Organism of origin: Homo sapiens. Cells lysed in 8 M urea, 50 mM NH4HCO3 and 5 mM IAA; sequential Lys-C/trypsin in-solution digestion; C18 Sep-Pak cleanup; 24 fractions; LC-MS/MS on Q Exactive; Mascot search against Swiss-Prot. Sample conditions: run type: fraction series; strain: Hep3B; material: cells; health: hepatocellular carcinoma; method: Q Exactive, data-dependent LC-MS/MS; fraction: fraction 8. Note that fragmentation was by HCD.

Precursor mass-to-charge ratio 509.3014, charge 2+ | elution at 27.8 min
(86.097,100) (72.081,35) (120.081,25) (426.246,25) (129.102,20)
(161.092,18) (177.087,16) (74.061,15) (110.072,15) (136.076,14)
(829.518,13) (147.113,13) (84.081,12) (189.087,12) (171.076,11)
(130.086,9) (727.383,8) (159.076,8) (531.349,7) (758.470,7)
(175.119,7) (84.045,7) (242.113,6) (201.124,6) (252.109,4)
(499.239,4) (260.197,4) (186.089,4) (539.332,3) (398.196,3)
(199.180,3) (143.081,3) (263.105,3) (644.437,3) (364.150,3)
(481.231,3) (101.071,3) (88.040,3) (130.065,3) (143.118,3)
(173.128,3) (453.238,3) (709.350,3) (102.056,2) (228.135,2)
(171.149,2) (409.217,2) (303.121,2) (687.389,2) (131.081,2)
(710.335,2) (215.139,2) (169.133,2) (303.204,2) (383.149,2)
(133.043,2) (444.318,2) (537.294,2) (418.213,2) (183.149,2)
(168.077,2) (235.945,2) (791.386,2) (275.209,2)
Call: TSANISALIK
Assignment confidence: 99%
Molecular formula: C44H80N12O15
Calculated monoisotopic mass: 1016.5866 Da
Precursor mass error: +1.6 ppm
Intensity explained: 54%
Protein match: TATA box-binding protein-associated factor RNA polymerase I subunit A (TAF1A, Q15573)
Location: 222-231
Protein's organism: Homo sapiens
Residues the ladder does not order: T1-S2, A7-L8
Peak identities:
L/I immonium 86.097
y1-H2O 129.102
a2 161.092
a1 74.061
y8 829.518
y1 147.113
K-NH3 immonium 84.081
b2 189.087
b2-H2O 171.076
y1-NH3 130.086
internal-SA 159.076
y5 531.349
y7 758.470
b3-H2O 242.113
internal-IS 201.124
y2 260.197
internal-AN 186.089
y6 644.437
internal-IS-CO 173.128
internal-NI 228.135
internal-SA-CO 131.081
y4 444.318